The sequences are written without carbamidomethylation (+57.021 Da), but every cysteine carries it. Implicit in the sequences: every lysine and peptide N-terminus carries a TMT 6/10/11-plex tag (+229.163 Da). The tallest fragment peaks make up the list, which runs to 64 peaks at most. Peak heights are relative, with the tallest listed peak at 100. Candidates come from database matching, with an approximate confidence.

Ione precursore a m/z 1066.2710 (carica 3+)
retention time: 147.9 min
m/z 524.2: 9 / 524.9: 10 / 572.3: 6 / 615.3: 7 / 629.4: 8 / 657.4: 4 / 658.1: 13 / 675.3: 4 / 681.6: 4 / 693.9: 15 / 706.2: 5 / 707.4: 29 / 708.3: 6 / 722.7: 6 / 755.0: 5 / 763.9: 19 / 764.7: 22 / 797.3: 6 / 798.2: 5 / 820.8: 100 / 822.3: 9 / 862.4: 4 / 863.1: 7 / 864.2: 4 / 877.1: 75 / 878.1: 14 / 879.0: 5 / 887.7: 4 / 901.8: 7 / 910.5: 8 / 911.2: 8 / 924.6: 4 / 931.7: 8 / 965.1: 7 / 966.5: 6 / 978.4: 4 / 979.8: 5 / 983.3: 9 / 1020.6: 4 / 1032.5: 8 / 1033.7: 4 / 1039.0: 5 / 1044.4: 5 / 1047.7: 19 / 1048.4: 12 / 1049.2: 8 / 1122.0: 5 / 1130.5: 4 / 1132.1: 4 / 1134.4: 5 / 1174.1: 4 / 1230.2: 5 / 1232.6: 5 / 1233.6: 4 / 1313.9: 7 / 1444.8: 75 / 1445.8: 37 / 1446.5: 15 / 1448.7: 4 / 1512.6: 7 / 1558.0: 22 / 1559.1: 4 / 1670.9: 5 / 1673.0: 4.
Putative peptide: AGITPQLHPLGVLLLPDSITPSCLTPTR
How sure: near certain, 99%
Chemical formula: C141[13C]4H243N36[15N]O41S
Monoisotopic mass: 3195.7892 Da
Explained intensity: 61%
Bond coverage: 12 of 27
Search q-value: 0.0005
Taxon: Paratrimastix pyriformis
Peak assignments: 931.7: y8, 1032.5: y9, 1232.6: y11, 1444.8: y13, 1558.0: y14, 1670.9: y15, 572.3: b4, 910.5: b7, 1047.7: b8, 524.2: b8 2+, 629.4: b10 2+, 658.1: b11 2+, 707.4: b12 2+, 763.9: b13 2+, 820.8: b14 2+, 877.1: b15 2+, 983.3: b17 2+, 1233.6: y11 isotope, 1445.8: y13 isotope, 1559.1: y14 isotope

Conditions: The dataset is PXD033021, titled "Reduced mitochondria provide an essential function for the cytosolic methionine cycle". Sample from Paratrimastix pyriformis. Sample details: material: cells; tmt channels: differential centrifugation subcellular fractions (LOPIT). Protease used: trypsin. Instrument: Orbitrap Fusion (fragmentation by CID). The fragment scans are low resolution (about ±0.5 m/z).